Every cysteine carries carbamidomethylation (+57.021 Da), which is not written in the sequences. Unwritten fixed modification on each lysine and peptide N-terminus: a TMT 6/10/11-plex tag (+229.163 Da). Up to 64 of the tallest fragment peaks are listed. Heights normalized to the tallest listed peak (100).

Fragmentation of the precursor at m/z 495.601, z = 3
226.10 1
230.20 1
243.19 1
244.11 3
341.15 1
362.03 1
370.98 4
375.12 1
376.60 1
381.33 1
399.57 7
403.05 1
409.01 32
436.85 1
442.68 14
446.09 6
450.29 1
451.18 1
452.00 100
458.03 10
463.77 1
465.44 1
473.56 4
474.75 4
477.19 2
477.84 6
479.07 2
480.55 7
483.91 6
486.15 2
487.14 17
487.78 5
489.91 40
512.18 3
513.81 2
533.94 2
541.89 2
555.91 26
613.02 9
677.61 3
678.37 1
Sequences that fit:
1) RQPQPHHNEL: fairly high, 90%
Chemical formula: C61[13C]4H102N21[15N]O18; Monoisotopic mass: 1483.7847 Da; Share of listed intensity explained: 68%; Observed mass: 1483.781 Da
Ion assignments:
226.10 1 ?
230.20 1 ?
243.19 1 ?
244.11 3 ?
341.15 1 ?
362.03 1 ?
370.98 4 ?
375.12 1 ?
376.60 1 ?
381.33 1 ?
399.57 7 ?
403.05 1 ?
409.01 32 b8 3+
436.85 1 ?
442.68 14 ?
446.09 6 ?
450.29 1 ?
451.18 1 ?
452.00 100 b9 3+
458.03 10 ?
463.77 1 ?
465.44 1 ?
473.56 4 ?
474.75 4 ?
477.19 2 ?
477.84 6 ?
479.07 2 ?
480.55 7 ?
483.91 6 ?
486.15 2 ?
487.14 17 b6 2+
487.78 5 ?
489.91 40 precursor-H2O 3+
512.18 3 y4
513.81 2 ?
533.94 2 ?
541.89 2 ?
555.91 26 b7 2+
613.02 9 b8 2+
677.61 3 b9 2+
678.37 1 ?

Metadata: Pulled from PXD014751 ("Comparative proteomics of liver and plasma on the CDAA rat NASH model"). Sampled organism(s): Rattus norvegicus. Digestion was done with trypsin. Fragment spectra were generated by CID and measured on Orbitrap Fusion Lumos. Fragment tolerance: 0.5 m/z.